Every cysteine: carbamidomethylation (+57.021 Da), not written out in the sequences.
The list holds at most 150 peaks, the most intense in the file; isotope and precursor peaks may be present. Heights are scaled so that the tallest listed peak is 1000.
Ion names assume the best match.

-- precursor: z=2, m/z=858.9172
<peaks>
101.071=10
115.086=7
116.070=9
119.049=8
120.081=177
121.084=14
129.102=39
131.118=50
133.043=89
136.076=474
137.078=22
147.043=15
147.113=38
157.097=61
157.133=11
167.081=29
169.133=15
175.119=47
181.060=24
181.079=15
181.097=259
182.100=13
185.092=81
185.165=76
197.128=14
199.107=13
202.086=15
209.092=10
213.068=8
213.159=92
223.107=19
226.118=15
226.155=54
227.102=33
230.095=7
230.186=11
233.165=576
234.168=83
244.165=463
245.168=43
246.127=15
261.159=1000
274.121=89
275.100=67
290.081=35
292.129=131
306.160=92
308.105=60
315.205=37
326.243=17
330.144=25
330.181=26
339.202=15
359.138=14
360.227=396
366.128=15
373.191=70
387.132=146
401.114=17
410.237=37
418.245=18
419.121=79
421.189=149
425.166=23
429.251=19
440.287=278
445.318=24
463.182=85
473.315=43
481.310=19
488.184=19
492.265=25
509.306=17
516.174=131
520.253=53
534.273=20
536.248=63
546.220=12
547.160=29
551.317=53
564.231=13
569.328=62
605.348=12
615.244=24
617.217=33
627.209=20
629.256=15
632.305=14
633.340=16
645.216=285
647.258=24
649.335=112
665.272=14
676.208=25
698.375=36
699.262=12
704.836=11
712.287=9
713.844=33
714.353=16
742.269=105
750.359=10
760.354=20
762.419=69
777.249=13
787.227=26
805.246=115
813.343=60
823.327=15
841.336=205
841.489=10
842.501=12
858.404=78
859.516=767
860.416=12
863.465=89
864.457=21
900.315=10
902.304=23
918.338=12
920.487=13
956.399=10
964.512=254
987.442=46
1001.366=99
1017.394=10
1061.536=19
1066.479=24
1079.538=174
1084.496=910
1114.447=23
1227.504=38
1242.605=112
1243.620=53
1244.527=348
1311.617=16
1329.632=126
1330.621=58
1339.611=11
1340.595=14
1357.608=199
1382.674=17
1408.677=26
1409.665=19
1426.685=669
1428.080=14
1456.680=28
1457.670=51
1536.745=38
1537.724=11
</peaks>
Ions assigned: {"147.113": "y1", "244.165": "y2", "440.287": "y4", "569.328": "y5", "698.375": "y6", "987.442": "y8", "1084.496": "y9", "1244.527": "y10", "1357.608": "y11", "1456.680": "y12", "261.159": "b2", "360.227": "b3", "473.315": "b4", "633.340": "b5", "129.102": "y1-H2O", "226.155": "y2-H2O", "551.317": "y5-H2O", "421.189": "y7-NH3^2", "1066.479": "y9-H2O", "1227.504": "y10-NH3", "1339.611": "y11-H2O", "1340.595": "y11-NH3", "233.165": "a2", "445.318": "a4", "605.348": "a5", "169.133": "PV-CO internal", "185.165": "LV-CO internal", "197.128": "PV internal", "199.107": "PE-CO internal", "209.092": "PE-H2O internal", "213.159": "LV internal", "227.102": "PE internal", "246.127": "LC-CO internal", "274.121": "LC internal", "290.081": "EC internal", "326.243": "LVL internal", "373.191": "VLC internal", "387.132": "CPE internal", "401.114": "ECE-H2O internal", "419.121": "ECE internal", "516.174": "PECE internal", "547.160": "CPEC internal", "645.216": "PECEE internal", "742.269": "PECEEP internal", "120.081": "immonium F", "133.043": "immonium C(cam)", "121.084": "immonium F+i", "234.168": "a2+i", "245.168": "y2+i"}
Best hit: FLVLCPECEEPVPK 99%
Formula: C77H121N17O23S2 | Calculated mass: 1715.8263 Da | Precursor mass error: -3.7 ppm | Matched intensity: 53% | Bond coverage: 10 of 13 | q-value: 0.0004

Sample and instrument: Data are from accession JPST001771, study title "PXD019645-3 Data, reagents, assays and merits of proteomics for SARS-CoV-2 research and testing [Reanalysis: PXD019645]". The sample: material: cells. Peptides were generated by digestion with trypsin. The peptides were measured on Orbitrap Fusion Lumos.